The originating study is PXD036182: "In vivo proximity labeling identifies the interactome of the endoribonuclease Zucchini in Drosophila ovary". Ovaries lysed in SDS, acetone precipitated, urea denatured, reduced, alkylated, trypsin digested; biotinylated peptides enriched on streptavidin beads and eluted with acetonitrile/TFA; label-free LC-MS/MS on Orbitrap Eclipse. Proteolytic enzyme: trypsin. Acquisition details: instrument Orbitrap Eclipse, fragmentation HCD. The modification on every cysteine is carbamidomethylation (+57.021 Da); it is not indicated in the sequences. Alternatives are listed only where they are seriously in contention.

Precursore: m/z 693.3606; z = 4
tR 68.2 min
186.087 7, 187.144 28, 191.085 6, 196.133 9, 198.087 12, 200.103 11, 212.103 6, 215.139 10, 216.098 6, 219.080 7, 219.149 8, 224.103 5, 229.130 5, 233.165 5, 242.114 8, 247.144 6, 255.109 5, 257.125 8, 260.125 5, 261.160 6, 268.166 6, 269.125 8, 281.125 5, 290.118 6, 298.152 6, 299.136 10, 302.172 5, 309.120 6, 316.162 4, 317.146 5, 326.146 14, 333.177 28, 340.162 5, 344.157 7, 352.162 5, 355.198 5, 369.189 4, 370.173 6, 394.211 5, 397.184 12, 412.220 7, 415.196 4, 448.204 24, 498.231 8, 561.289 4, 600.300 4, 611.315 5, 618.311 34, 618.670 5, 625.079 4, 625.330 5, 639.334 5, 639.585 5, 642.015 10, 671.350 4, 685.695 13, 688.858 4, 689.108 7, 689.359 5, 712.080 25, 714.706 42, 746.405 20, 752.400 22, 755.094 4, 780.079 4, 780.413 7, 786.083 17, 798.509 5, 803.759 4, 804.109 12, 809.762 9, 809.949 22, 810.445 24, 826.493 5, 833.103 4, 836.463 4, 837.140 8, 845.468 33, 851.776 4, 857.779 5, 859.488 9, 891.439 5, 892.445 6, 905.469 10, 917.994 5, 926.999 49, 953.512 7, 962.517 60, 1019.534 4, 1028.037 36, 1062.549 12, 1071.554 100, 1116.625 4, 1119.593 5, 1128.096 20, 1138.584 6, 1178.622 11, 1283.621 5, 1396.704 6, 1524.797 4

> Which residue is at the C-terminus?
Lysine, symbol K.

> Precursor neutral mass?
2769.413 Da, found by subtracting 1.00728 from the m/z and multiplying the difference by 4.

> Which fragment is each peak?
186.087 (GAG internal), 187.144 (TL-CO internal), 191.085 (SM-CO internal), 198.087 (AGS-H2O internal), 200.103 (b3+), 215.139 (TL internal), 216.098 (AGS internal), 219.080 (SM internal), 229.130 (a4+), 242.114 (SAT-H2O internal), 257.125 (b4+), 260.125 (SAT internal), 290.118 (SMA internal), 302.172 (TLS internal), 316.162 (a5+), 317.146 (GSAT internal), 326.146 (b5-H2O+), 333.177 (y3+), 344.157 (b5+), 397.184 (b6-H2O+), 415.196 (b6+), 448.204 (y4+), 498.231 (b7-H2O+), 561.289 (y5+), 600.300 (y6-H2O+), 611.315 (b8-H2O+), 618.311 (y6+), 642.015 (y19+++), 685.695 (y20+++), 688.858 (precursor-H2O++++), 689.108 (precursor-NH3++++), 689.359 (precursor-NH3++++ M+1), 714.706 (y21+++), 746.405 (y7+), 752.400 (y22+++), 786.083 (y23+++), 809.762 (y24+++), 809.949 (y16++), 810.445 (y16++ M+1), 836.463 (y17-H2O++), 845.468 (y17++), 857.779 (y26+++), 859.488 (y8+), 917.994 (y18-H2O++), 926.999 (y18++), 953.512 (y19-H2O++), 962.517 (y19++), 1019.534 (y20-NH3++), 1028.037 (y20++), 1062.549 (y21-H2O++), 1071.554 (y21++), 1116.625 (y11+), 1119.593 (y22-NH3++), 1128.096 (y22++), 1178.622 (y23++)

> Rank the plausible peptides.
{"AGAGSATLSMAYAGARFAGSLLKGLN[Deamidated]GEK": "99%"}

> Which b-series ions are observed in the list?
b3, b4, b5 and b6.